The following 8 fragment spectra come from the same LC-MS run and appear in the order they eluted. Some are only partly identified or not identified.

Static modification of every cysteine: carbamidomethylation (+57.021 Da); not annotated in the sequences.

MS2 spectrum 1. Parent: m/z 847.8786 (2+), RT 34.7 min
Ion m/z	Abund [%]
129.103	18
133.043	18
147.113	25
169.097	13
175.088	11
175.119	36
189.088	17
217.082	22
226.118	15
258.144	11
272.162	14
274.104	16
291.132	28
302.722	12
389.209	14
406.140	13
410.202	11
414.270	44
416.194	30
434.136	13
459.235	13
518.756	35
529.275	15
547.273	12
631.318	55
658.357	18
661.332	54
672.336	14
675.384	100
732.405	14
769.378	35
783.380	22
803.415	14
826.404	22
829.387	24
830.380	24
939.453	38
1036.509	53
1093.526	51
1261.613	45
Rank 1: SEGCPAGPP(ox)GPPGEGGQK
How sure: likely, 75%
Lower-ranked matches: something unlisted (long shot, 25%)
Assigned peaks:
mz,ion
129.103,y1-H2O
133.043,imm. C(cam)
147.113,y1
169.097,int PA
189.088,a2
217.082,b2
226.118,int PAG
258.144,y2-NH3
274.104,b3
389.209,y4
406.140,a4
434.136,b4
518.756,y11(2+)
547.273,y12(2+)
631.318,y14(2+)
672.336,y7
769.378,y8
826.404,y9
939.453,y10
1036.509,y11
1093.526,y12
1261.613,y14

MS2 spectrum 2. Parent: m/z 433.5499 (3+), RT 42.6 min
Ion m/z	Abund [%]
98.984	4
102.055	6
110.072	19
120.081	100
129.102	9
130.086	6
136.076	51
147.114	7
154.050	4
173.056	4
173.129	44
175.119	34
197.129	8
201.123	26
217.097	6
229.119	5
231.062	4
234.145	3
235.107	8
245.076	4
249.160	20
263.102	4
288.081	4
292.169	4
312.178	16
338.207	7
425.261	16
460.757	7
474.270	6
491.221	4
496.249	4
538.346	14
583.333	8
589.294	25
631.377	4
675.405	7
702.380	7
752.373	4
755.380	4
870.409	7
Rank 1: FDDGSTHLIHR with an M+1 precursor
How sure: near certain, 99%
Theoretical neutral mass: 1296.6211 Da
Intensity explained: 47%
Protein's organism: Caenorhabditis elegans
Residues the ladder does not order: F1-D2, G4-T6
Assigned peaks:
mz,ion
110.072,imm. H
120.081,imm. F
173.056,int DG
175.119,y1
231.062,int DD
235.107,a2
263.102,b2
288.081,int DDG
312.178,y2
338.207,y5(2+)
425.261,y3
460.757,y8(2+)
538.346,y4
675.405,y5

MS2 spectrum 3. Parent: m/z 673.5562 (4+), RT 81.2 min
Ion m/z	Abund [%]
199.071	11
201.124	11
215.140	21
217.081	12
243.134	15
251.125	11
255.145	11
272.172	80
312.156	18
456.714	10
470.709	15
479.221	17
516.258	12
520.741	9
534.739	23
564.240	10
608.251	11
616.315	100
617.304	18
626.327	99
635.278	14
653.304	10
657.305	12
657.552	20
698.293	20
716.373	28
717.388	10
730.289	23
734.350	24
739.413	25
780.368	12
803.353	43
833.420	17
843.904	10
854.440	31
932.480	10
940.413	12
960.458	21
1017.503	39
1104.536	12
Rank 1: RTTEEADHQM(ox)EDPFRDPFAEPR with an M+1 precursor
How sure: very likely, 90%
Theoretical neutral mass: 2689.1827 Da
Intensity explained: 43%
Protein's organism: Caenorhabditis elegans
Residues the ladder does not order: R1-D7, E11-D12, P13-D16, P17-E20, P21-R22
Assigned peaks:
mz,ion
255.145,y2-NH3
272.172,y2
470.709,b8(2+)
516.258,int DPFR
534.739,b9(2+)
608.251,b10(2+)
616.315,y10(2+)
657.305,precursor-CH4SO(4+)
657.552,precursor-CH4SO(4+) iso1
716.373,y6
730.289,b12(2+)
803.353,b7
940.413,b8

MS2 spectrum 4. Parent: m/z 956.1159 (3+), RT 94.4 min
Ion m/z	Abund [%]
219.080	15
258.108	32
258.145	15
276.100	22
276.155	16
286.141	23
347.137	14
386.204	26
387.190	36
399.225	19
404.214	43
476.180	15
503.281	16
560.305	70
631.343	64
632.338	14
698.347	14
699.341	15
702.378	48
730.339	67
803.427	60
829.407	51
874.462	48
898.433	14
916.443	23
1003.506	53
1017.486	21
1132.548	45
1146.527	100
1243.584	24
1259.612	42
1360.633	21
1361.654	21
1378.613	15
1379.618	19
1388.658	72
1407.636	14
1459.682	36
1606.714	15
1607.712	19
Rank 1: LRDTEDVSTEIEAM(ox)QEEATAAGVQEK
How sure: near certain, 99%
Theoretical neutral mass: 2865.3186 Da
Intensity explained: 89%
Protein's organism: Caenorhabditis elegans
Residues the ladder does not order: L1-D6
Assigned peaks:
mz,ion
219.080,int AM(ox)
258.108,int QE
258.145,y2-H2O
276.100,int M(ox)Q
276.155,y2
347.137,int AM(ox)Q
386.204,y3-H2O
387.190,y3-NH3
404.214,y3
476.180,int EAM(ox)Q
503.281,y4
560.305,y5
631.343,y6
702.378,y7
730.339,b6
803.427,y8
829.407,b7
874.462,y9
898.433,b8-H2O
916.443,b8
1003.506,y10
1017.486,b9
1132.548,y11
1146.527,b10
1243.584,y12-NH3
1259.612,b11
1360.633,b25(2+)
1388.658,b12
1407.636,y13
1459.682,b13
1606.714,b14
1607.712,y15

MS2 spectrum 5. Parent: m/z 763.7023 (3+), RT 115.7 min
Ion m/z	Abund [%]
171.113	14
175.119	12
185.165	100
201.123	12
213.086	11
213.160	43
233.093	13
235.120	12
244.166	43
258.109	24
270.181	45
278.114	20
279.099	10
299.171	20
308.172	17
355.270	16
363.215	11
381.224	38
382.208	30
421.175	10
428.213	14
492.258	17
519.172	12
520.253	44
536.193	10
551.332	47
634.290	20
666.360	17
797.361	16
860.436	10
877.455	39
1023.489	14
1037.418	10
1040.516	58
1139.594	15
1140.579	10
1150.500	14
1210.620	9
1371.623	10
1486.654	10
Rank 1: VIGIQ(deam)EYDCAVYNPDGIHPK
How sure: toss-up, 60%
Lower-ranked matches: something unlisted (toss-up, 40%)
Assigned peaks:
mz,ion
171.113,int IG
185.165,a2
213.086,int PD
213.160,b2
235.120,int HP
244.166,y2
270.181,b3
278.114,int YN
279.099,int YD
308.172,int GIH
363.215,y3-H2O
381.224,y3
382.208,y7(2+)
520.253,int PDGIH
551.332,y5
666.360,y6
877.455,y8
1023.489,y9-NH3
1040.516,y9
1139.594,y10
1150.500,b10
1210.620,y11

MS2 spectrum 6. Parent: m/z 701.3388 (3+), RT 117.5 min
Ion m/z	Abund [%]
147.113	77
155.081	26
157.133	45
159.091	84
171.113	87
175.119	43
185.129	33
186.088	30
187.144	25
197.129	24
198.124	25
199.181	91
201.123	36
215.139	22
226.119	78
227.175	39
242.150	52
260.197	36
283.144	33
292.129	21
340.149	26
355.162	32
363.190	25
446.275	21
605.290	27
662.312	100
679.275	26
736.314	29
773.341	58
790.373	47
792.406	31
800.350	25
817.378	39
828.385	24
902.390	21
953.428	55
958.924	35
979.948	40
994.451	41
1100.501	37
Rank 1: LIMNSEEIAFYQGNQSEK with an M+1 precursor
How sure: near certain, 99%
Theoretical neutral mass: 2099.9834 Da
Intensity explained: 48%
Protein's organism: Caenorhabditis elegans
Residues the ladder does not order: M3-E7, I8-A9, N14-Q15, S16-E17
Assigned peaks:
mz,ion
147.113,y1
157.133,int IA-CO
185.129,int IA
186.088,int QG
199.181,a2
227.175,b2
292.129,int YQ
363.190,y3
605.290,y5
662.312,y6
773.341,y7-NH3
790.373,y7
800.350,b7-NH3
817.378,b7
953.428,y8
994.451,y17(2+)
1100.501,y9

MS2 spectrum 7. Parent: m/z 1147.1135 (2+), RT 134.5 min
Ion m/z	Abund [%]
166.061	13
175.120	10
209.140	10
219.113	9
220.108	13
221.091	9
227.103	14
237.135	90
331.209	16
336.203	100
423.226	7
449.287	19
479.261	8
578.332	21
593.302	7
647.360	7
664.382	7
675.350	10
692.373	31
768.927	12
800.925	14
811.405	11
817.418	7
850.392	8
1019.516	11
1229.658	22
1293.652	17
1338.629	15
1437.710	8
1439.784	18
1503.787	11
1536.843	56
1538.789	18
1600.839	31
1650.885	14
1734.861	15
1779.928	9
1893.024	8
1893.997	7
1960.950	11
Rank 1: VHVIENPPIPLTTPIYEGM(ox)R with an M+1 precursor
How sure: likely, 70%
Lower-ranked matches: VHVIENPPIPLTTP(ox)IYEGMR with an M+1 precursor (long shot, 10%); VHVIENPPIP(ox)LTTPIYEGMR with an M+1 precursor (long shot, 10%)
Protein's organism: Caenorhabditis elegans
Assigned peaks for the first candidate:
mz,ion
175.120,y1
209.140,a2
237.135,b2
336.203,b3
449.287,b4
479.261,int HVIE
578.332,b5
647.360,b12-NH3(2+)
664.382,a6
675.350,b6-NH3
692.373,b6
768.927,y14-CH4SO(2+)
800.925,y14(2+)
817.418,y7-CH4SO
1019.516,y9-CH4SO
1229.658,y11-CH4SO
1293.652,y11
1439.784,y13-CH4SO
1503.787,y13
1536.843,y14-CH4SO
1600.839,y14
1650.885,y15-CH4SO
1779.928,y16-CH4SO
1893.024,y17-CH4SO

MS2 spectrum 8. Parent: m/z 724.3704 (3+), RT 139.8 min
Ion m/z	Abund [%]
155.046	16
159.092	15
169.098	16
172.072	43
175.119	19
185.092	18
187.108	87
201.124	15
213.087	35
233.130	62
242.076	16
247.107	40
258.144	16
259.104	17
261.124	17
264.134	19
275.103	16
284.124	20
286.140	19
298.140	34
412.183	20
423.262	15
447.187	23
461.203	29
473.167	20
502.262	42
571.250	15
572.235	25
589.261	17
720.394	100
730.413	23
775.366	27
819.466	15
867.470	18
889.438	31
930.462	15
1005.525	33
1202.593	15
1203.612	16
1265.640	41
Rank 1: NGSPDAQLALGFMHGAGIGVEK with an M+2 precursor
How sure: toss-up, 60%
Lower-ranked matches: something unlisted (toss-up, 40%)
Assigned peaks:
mz,ion
155.046,b2-NH3
172.072,b2
242.076,b3-NH3
258.144,y2-H2O
259.104,b3
730.413,y8
775.366,b16-H2O(2+)
867.470,y9
1202.593,y12

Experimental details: The study's record names Caenorhabditis elegans and Homo sapiens. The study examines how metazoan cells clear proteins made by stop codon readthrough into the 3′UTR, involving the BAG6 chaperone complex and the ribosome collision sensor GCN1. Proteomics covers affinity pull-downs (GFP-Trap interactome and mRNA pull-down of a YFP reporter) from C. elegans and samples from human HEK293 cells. The peptides result from digestion with trypsin. Fragment spectra were generated by HCD and measured on Q Exactive HF.